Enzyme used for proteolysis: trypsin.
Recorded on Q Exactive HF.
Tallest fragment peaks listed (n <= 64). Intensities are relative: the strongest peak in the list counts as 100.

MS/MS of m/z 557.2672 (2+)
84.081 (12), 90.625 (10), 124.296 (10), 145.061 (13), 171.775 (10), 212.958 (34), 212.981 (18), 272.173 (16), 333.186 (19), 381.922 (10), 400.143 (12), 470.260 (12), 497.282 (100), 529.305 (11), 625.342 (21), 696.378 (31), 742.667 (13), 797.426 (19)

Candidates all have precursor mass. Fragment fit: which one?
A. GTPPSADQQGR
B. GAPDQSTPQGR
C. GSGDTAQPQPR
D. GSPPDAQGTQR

C, namely GSGDTAQPQPR. Matched b and y ion counts: 0 for A, 0 for B, 6 for C and 1 for D.

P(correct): 99%
Annotation:
| m/z | ion |
|---|---|
| 145.061 | b2 |
| 272.173 | y2 |
| 400.143 | b5-H2O |
| 497.282 | y4 |
| 625.342 | y5 |
| 696.378 | y6 |
| 797.426 | y7 |